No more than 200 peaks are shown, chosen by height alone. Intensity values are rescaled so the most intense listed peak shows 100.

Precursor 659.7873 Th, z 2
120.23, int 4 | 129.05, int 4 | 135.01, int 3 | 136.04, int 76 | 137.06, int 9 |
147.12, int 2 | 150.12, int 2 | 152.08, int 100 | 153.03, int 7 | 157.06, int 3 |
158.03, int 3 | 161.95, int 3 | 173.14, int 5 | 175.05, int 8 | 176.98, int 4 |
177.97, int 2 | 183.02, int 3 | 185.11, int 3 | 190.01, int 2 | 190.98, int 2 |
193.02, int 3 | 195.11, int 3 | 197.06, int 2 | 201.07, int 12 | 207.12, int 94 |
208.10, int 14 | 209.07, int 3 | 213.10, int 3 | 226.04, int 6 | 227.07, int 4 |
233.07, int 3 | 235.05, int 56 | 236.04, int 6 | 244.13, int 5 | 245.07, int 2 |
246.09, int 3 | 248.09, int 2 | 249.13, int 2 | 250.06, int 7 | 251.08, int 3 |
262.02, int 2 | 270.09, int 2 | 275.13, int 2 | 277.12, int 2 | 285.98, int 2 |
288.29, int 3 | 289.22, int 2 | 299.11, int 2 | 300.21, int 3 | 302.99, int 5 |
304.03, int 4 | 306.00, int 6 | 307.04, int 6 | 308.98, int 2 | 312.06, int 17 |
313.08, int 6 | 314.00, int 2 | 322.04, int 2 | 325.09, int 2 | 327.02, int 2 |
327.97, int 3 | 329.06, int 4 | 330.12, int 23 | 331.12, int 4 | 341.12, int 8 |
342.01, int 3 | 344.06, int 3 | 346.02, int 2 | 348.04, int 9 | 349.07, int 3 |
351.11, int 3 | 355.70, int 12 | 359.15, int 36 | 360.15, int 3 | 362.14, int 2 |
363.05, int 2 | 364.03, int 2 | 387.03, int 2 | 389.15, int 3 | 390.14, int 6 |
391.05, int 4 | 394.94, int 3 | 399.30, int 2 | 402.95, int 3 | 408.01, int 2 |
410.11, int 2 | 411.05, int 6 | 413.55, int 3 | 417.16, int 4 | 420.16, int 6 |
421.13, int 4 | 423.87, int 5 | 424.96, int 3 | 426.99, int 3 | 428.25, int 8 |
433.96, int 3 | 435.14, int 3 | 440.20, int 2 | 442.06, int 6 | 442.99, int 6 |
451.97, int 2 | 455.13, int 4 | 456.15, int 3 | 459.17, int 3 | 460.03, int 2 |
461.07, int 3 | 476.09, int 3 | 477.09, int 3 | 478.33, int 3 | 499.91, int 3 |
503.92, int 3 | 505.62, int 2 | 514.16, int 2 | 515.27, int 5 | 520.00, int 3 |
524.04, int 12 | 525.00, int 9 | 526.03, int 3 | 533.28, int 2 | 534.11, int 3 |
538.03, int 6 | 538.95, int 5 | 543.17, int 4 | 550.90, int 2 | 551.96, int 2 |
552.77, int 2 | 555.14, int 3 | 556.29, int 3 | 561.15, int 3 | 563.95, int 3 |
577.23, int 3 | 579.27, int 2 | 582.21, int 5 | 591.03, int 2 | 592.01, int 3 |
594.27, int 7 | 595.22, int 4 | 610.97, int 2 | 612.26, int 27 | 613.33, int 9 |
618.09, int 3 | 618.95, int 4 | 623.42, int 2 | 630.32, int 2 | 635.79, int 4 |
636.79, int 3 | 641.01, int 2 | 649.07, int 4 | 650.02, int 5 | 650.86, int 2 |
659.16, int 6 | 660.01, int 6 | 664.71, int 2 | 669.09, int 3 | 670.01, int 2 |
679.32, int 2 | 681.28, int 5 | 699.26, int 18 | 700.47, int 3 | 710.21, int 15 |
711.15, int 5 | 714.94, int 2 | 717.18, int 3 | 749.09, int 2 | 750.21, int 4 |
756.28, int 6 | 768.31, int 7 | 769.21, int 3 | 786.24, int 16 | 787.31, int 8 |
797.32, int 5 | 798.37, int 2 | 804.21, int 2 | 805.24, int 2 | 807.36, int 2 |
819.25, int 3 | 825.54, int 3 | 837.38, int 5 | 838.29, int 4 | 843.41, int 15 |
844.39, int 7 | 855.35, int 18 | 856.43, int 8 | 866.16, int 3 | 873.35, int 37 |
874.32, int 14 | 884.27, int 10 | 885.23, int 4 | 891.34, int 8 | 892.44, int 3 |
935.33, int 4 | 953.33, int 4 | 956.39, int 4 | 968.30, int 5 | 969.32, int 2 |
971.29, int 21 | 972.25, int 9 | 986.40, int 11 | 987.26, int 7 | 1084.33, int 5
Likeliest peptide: SFISSSPSS[Phospho]PSR
Posterior probability: 90%
Competing matches: SFISSSPSSPS[Phospho]R - 5%
Localization is not certain.
Calculated monoisotopic mass: 1317.5602 Da | Mass error: -0.1 ppm | Matched intensity: 37%
Ions assigned for the first candidate: [(175.05, "y1"), (359.15, "y3"), (710.21, "y6"), (355.70, "y6++"), (884.27, "y8"), (971.29, "y9"), (235.05, "b2"), (348.04, "b3"), (435.14, "b4"), (341.12, "y3-H2O"), (428.25, "y4-H3PO4"), (515.27, "y5-H3PO4"), (612.26, "y6-H3PO4"), (699.26, "y7-H3PO4"), (786.24, "y8-H3PO4"), (873.35, "y9-H3PO4"), (953.33, "y9-H2O"), (986.40, "y10-H3PO4"), (330.12, "b3-H2O"), (417.16, "b4-H2O"), (207.12, "a2"), (360.15, "y3 M+1"), (613.33, "y6-H3PO4 M+1"), (711.15, "y6 M+1"), (787.31, "y8-H3PO4 M+1"), (874.32, "y9-H3PO4 M+1"), (885.23, "y8 M+1"), (972.25, "y9 M+1"), (987.26, "y10-H3PO4 M+1")]

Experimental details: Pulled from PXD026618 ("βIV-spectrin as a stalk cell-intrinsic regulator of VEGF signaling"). Source species: Mus musculus. Recorded for this sample: material: endothelial cells; extract: phosphopeptide enrichment, TiO2. Mass spectrometer used: Orbitrap Fusion Lumos. Fragments were measured at unit resolution, so match them within 0.5 m/z.